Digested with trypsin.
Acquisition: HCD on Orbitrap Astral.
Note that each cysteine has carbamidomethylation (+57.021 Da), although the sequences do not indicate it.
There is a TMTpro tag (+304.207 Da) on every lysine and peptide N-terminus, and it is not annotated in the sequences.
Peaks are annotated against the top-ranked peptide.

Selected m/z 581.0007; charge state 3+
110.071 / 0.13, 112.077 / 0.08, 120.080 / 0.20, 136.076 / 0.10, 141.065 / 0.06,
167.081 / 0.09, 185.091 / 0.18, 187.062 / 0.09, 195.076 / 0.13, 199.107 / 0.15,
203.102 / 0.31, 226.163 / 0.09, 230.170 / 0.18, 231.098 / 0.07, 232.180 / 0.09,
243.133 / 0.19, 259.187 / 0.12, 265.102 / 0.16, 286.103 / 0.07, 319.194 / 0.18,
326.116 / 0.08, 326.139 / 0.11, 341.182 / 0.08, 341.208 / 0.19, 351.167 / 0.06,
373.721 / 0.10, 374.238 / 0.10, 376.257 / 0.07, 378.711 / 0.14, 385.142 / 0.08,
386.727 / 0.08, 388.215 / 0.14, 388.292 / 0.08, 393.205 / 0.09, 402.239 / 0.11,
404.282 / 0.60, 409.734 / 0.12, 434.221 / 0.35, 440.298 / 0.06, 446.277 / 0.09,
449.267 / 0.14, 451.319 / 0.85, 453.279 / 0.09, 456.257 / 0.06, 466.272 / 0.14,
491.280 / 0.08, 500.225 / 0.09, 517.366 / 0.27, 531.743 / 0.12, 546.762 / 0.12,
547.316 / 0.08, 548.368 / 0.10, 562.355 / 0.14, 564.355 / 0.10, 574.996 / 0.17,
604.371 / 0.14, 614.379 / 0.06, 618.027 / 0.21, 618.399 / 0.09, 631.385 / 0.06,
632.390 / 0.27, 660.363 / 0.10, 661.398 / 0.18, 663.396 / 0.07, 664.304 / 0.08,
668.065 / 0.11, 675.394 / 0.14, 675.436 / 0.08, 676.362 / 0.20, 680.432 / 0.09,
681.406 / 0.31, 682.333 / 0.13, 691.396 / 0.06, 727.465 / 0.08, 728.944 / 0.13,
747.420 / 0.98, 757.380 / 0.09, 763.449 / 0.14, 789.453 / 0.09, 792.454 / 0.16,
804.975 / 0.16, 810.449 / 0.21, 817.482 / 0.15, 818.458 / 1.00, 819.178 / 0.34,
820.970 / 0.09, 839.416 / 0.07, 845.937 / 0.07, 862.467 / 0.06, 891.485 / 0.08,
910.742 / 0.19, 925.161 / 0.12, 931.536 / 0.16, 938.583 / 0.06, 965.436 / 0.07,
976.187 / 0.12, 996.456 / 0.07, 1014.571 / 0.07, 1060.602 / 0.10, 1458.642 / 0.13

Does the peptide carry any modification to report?
Yes, it is modified: deamidation on N4.

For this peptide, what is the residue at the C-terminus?
Lysine [K].

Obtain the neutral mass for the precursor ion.
It is 1739.980 Da, since (m/z − 1.00728) × 3 gives that value.

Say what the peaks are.
451.319 (y1); 226.163 (y1^2+); 681.406 (y3); 341.208 (y3^2+); 810.449 (y4); 404.282 (b1); 517.366 (b2); 632.390 (b3); 747.420 (b4); 818.458 (b5); 931.536 (b6); 562.355 (y2-H2O); 663.396 (y3-H2O); 614.379 (b3-H2O); 574.996 (precursor-H2O^3+)

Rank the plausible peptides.
VLDN[Deamidated]AIETEK [99%]

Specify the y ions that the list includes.
y1, y3 and y4.

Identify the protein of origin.
Spectrin beta chain, non-erythrocytic 1 (SPTBN1, Q01082), residues 293 to 302.

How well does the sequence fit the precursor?
The theoretical value, m/z 581.0007, yields a relative error of 0.0 ppm.

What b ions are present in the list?
b1, b2, b3, b4, b5 and b6.